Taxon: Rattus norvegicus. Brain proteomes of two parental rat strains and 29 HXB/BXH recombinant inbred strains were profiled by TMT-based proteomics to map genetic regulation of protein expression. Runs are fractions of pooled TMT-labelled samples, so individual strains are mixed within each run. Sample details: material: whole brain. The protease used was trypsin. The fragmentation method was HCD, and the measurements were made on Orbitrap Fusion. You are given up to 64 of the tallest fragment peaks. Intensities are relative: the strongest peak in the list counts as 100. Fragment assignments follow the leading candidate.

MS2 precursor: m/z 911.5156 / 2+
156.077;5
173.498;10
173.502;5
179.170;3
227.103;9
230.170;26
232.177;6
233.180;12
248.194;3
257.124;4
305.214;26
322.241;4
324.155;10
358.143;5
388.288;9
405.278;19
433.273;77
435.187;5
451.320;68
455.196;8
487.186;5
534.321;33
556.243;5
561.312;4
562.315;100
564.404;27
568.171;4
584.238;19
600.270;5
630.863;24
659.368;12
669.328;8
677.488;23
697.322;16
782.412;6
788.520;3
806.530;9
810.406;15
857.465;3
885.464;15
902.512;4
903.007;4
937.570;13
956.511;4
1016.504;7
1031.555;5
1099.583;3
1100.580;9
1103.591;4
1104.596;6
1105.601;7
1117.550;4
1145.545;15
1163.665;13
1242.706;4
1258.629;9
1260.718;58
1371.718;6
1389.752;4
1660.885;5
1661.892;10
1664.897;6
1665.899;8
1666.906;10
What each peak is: 451.320 -> y1, 564.404 -> y2, 677.488 -> y3, 806.530 -> y4, 937.570 -> y5, 1163.665 -> y7, 1260.718 -> y8, 630.863 -> y8++, 1389.752 -> y9, 433.273 -> b1, 562.315 -> b2, 659.368 -> b3, 885.464 -> b5, 1016.504 -> b6, 1145.545 -> b7, 1258.629 -> b8, 1371.718 -> b9, 788.520 -> y4-H2O, 1242.706 -> y8-H2O, 405.278 -> a1, 534.321 -> a2, 857.465 -> a5, 1117.550 -> a7, 902.512 -> precursor-H2O++, 903.007 -> precursor-NH3++, 227.103 -> internal EP, 324.155 -> internal EPP, 358.143 -> internal PEM, 455.196 -> internal PPEM, 487.186 -> internal PEME, 584.238 -> internal PPEME, 600.270 -> internal PEMEL, 697.322 -> internal PPEMEL, 305.214 -> intact tag
Candidate sequences:
1. [+304.2071]-QEPPEMELLK[+304.2071] - confident, 99%
Calculated mass: 1821.0203 Da; Precursor mass error: -2.0 ppm; Share of listed intensity explained: 76%; Cleavages seen: 8 of 9; From protein: Trafficking protein particle complex subunit 8 (Trappc8, F1M9W9); Species: Rattus norvegicus